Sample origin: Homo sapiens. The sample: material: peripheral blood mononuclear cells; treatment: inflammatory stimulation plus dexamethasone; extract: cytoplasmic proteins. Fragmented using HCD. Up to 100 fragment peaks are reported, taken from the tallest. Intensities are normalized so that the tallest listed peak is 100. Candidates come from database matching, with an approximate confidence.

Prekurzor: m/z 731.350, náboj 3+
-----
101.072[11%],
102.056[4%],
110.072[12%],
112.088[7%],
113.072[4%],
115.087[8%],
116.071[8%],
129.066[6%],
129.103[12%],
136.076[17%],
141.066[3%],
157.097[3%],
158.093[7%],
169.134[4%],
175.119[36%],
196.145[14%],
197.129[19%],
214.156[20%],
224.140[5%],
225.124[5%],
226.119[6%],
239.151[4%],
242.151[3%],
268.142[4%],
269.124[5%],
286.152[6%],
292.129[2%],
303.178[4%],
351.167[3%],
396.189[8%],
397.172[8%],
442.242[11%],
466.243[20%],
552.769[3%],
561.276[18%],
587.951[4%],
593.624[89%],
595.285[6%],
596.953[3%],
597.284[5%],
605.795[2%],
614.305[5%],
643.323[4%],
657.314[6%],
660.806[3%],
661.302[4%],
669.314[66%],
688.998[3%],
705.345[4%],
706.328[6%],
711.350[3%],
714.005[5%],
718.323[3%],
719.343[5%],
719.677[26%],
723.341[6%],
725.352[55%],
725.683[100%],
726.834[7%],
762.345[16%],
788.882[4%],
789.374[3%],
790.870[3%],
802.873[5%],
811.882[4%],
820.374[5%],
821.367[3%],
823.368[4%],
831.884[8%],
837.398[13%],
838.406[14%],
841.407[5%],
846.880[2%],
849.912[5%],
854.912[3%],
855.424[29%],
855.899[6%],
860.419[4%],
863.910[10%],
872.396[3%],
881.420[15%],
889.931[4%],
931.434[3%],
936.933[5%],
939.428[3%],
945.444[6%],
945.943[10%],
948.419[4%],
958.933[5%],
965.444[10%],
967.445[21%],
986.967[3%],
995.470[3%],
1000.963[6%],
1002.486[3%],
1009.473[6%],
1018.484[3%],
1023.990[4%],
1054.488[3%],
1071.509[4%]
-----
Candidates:
1. QLGDVRADSERQNQEYQR | 99%
Modifications: none
Formula: C88H142N32O34
Calculated monoisotopic mass: 2191.0366 Da
Explained intensity: 61%
Bonds covered: 12 of 17
Protein match: Keratin, type I cytoskeletal 19 (KRT19, P08727)
Position in protein: 348-365
Matched peaks:
| m/z | ion |
|---|---|
| 101.07 | a1+ |
| 102.06 | Imm-E |
| 112.09 | Imm-R-NH3 |
| 136.08 | Imm-Y |
| 158.09 | y1-NH3+ |
| 175.12 | y1+ |
| 214.16 | a2+ |
| 224.14 | b2-H2O+ |
| 225.12 | b2-NH3+ |
| 242.15 | b2+ |
| 286.15 | y2-NH3+ |
| 292.13 | int YQ |
| 303.18 | y2+ |
| 396.19 | b4-H2O+ |
| 397.17 | b4-NH3+ |
| 442.24 | int DVRA |
| 466.24 | y3+ |
| 552.77 | y8-NH3++ |
| 561.28 | y8++ |
| 595.29 | y4+ |
| 605.80 | b11-NH3++ |
| 614.31 | b11++ |
| 660.81 | y10-NH3++ |
| 661.30 | y10-NH3++ M+1 |
| 669.31 | y10++ |
| 718.32 | y11-NH3++ |
| 723.34 | y5+ |
| 725.35 | precursor-H2O+++ |
| 725.68 | precursor-NH3+++ |
| 726.83 | y11++ |
| 762.35 | y12++ |
| 790.87 | b14-NH3++ |
| 831.88 | y13-NH3++ |
| 838.41 | b8-NH3+ |
| 854.91 | b15-H2O++ |
| 863.91 | b15++ |
| 881.42 | y14-NH3++ |
| 889.93 | y14++ |
| 936.93 | b16-NH3++ |
| 945.44 | b16++ |
| 945.94 | b16++ M+1 |
| 948.42 | y7-NH3+ |
| 965.44 | y7+ |
| 967.45 | y16-NH3++ |
| 1000.96 | b17-NH3++ |
| 1009.47 | b17++ |
| 1023.99 | y17-NH3++ |
| 1054.49 | b10-NH3+ |
| 1071.51 | b10+ |